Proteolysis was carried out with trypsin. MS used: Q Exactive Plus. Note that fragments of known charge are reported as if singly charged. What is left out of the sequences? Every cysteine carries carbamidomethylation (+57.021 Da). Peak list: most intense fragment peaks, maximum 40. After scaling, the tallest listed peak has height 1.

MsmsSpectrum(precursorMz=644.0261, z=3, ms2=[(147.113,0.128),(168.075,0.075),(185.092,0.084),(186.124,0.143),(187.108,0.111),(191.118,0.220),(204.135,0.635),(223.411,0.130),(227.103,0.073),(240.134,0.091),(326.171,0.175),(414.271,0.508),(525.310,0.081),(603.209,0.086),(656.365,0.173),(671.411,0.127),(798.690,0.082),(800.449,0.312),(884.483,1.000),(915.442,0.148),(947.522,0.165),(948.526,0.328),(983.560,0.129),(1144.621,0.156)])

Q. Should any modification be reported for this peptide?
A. Negative.

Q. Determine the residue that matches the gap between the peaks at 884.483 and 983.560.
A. The gap equals 99.077 and corresponds to valine (V), which has a residue mass of 99.068.

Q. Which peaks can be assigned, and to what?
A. {"y1": 147.11, "y2": 204.14, "y4": 414.27, "y6": 671.41, "y7": 800.45, "y8": 947.52, "b2": 186.12, "b8": 656.37, "b10": 884.48, "b11": 983.56, "y2-NH3": 187.11, "y5-H2O": 525.31, "internal EP": 227.10}

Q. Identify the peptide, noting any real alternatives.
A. KGTIAGAGLDVFEKEPLGK
Probability correct: 0.99

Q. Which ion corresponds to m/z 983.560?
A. Assignment for m/z 983.560: b11, i.e. the first 11 residues (KGTIAGAGLDV), charge 1+.

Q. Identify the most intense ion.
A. The ion observed at m/z 884.483 is b10. It represents the first 10 residues (KGTIAGAGLD), charge 1+.

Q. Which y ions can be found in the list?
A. y1, y2, y4, y6, y7 and y8.